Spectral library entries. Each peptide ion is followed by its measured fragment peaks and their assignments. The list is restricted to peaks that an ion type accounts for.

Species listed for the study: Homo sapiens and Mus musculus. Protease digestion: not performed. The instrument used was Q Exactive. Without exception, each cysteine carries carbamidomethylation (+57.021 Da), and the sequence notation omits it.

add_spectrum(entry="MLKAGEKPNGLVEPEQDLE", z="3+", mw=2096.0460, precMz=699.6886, peakList=[
    (101.070,7,"imm. Q"),
    (102.055,11,"imm. E"),
    (130.050,11,"y1-H2O"),
    (148.060,31,"y1"),
    (201.122,12,"int(VE-CO)"),
    (217.137,17,"a2"),
    (227.101,14,"int(EP)"),
    (229.117,9,"int(VE)"),
    (244.093,17,"int(QD)"),
    (261.143,15,"y2"),
    (355.161,13,"int(PEQ)"),
    (444.260,10,"b4"),
    (470.187,50,"int(PEQD)"),
    (630.323,7,"b6"),
    (730.322,7,"y6"),
    (758.418,11,"b7"),
    (797.410,18,"b15++"),
    (1139.619,19,"b11"),
    (1238.688,24,"b12"),
    (1367.730,100,"b13"),
    (1836.907,65,"b17")
])
Confidence: near certain

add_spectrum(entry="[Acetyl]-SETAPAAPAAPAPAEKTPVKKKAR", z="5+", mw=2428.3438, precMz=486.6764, peakList=[
    (102.054,7,"a1"),
    (130.050,5,"b1"),
    (141.102,15,"int(AP-CO)"),
    (169.097,22,"int(AP)"),
    (240.134,17,"int(APA)"),
    (241.081,4,"b2-H2O"),
    (298.139,2,"int(PAE)"),
    (311.172,2,"int(APAA)"),
    (337.185,2,"int(PAAP)"),
    (342.128,8,"b3-H2O"),
    (360.142,2,"b3"),
    (408.223,5,"int(PAAPA)"),
    (413.166,9,"b4-H2O"),
    (413.785,2,"y7++"),
    (431.181,3,"b4"),
    (475.300,2,"y13+++"),
    (479.262,7,"int(PAAPAA)"),
    (502.345,3,"y4"),
    (528.356,2,"y9++"),
    (581.253,2,"b6-H2O"),
    (592.876,3,"y10++"),
    (826.559,10,"y7"),
    (880.526,3,"y17++"),
    (927.612,3,"y8"),
    (1255.783,10,"y11"),
    (1352.839,100,"y12"),
    (1423.874,9,"y13"),
    (1520.922,58,"y14"),
    (1591.953,22,"y15"),
    (1760.059,58,"y17")
])
Confidence: near certain

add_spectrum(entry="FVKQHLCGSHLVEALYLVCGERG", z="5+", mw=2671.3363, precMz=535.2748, peakList=[
    (120.081,2,"imm. F"),
    (133.042,4,"imm. C(cam)"),
    (136.075,28,"imm. Y"),
    (215.113,1,"y2-NH3"),
    (219.148,2,"a2"),
    (232.139,2,"y2"),
    (361.181,2,"y3"),
    (418.202,13,"y4"),
    (561.207,3,"y5-NH3"),
    (578.233,49,"y5"),
    (677.300,13,"y6"),
    (1166.581,2,"a10"),
    (1194.573,10,"b10"),
    (1289.640,1,"b11-H2O"),
    (1307.666,14,"b11"),
    (1378.731,4,"a12"),
    (1406.723,11,"b12"),
    (1535.769,37,"b13"),
    (1588.792,2,"b14-H2O"),
    (1606.807,100,"b14"),
    (1691.896,9,"a15"),
    (1719.892,47,"b15"),
    (1854.964,2,"a16"),
    (1864.933,1,"b16-H2O"),
    (1882.954,20,"b16"),
    (1996.037,2,"b17")
])
Confidence: near certain